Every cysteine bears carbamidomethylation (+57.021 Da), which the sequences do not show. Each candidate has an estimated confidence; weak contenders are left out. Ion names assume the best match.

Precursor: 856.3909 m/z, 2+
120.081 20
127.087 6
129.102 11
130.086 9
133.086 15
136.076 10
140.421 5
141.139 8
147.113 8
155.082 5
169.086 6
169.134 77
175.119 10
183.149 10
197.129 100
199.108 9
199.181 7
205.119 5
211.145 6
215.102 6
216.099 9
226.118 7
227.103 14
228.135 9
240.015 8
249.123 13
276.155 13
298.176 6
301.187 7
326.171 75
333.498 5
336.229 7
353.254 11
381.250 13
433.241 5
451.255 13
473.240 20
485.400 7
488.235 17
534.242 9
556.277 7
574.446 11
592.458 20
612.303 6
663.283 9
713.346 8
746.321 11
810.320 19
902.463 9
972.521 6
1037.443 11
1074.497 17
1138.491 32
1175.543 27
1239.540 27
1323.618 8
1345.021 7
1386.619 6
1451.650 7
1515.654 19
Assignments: 147.113 y1 +K | 276.155 y2 +E | 534.242 y4 +EE | 663.283 y5 +E | 810.320 y6 +M(ox) | 1037.443 y8 +NL | 1138.491 y9 +T | 1239.540 y10 +T | 1386.619 y11 +F | 1515.654 y12 +E | 197.129 b2 +(+26)-VA | 326.171 b3 +E | 473.240 b4 +F | 902.463 b8 | 129.102 y1-H2O | 130.086 y1-NH3 | 746.321 y6-CH4SO | 1074.497 y9-CH4SO | 1175.543 y10-CH4SO | 1451.650 y12-CH4SO | 556.277 b5-H2O | 169.134 a2 | 298.176 a3 | 216.099 internal TN | 228.135 internal NL | 249.123 internal FT | 120.081 imm F
Putative peptide: (+26)-VAEFTTNLM(ox)EEEEK (high, 85%)
Mass error: +0.8 ppm | Intensity explained: 67% | Bonds covered: 10 of 13 | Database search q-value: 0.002 | Protein match: Myosin-9 (Myh9, Q8VDD5) | Neutral mass: 1710.767 Da

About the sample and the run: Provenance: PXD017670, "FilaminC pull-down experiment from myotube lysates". Species listed for the study: Homo sapiens and Mus musculus. Recorded for this sample: strain: C2 myotubes; material: myotube lysate pull-down eluate (gel band). Peptides were generated by digestion with trypsin. Instrument: Q Exactive. Peaks come from MaxQuant's processed lists, in which most multiply charged fragments are given as 1+.